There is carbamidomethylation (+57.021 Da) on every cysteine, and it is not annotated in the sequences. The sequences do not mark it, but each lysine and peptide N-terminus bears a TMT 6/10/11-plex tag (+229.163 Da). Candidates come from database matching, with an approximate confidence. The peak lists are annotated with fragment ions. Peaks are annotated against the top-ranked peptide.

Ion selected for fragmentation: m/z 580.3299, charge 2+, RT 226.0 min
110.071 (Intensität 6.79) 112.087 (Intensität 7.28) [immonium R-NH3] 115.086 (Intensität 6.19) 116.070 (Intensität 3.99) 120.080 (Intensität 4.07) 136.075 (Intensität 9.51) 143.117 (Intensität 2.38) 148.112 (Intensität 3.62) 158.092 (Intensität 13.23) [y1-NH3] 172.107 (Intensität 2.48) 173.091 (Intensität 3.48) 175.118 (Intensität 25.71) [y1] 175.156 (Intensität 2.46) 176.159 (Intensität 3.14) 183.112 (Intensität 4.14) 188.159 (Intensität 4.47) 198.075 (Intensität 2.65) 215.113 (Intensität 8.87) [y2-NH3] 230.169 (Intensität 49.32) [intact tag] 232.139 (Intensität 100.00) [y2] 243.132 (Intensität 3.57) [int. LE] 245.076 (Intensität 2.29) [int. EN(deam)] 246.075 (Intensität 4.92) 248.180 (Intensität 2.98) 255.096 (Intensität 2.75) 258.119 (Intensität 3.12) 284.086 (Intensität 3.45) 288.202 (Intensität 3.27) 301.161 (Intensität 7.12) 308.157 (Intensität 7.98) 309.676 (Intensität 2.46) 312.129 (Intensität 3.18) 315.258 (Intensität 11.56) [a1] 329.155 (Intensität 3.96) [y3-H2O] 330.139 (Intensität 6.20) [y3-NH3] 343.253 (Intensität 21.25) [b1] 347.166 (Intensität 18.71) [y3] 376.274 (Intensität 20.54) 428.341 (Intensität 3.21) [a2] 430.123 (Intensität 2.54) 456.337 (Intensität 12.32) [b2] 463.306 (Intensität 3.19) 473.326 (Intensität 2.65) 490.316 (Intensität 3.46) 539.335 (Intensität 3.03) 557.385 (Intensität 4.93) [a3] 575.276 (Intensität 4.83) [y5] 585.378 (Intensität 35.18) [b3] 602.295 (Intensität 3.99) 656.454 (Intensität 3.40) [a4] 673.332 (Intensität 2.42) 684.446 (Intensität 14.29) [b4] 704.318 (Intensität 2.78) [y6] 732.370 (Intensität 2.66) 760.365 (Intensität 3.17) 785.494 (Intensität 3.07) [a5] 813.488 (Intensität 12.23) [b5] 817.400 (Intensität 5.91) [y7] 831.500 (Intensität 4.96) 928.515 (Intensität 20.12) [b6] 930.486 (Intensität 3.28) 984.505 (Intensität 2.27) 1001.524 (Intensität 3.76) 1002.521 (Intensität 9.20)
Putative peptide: LLEVEN(deam)GR
Confidence: 99%
Mods: deamidation on N6 | Calculated mass: 1158.6447 Da | Precursor error: +0.4 ppm | Source protein: Uncharacterized protein (CHLRE_03g170900v5, A0A2K3DX21) | Organism: Chlamydomonas reinhardtii | Stretches of unproven order: none

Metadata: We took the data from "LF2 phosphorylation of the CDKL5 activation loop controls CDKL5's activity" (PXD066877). Source organism: Chlamydomonas reinhardtii. Protein digestion was performed with trypsin. Fragmentation used: HCD.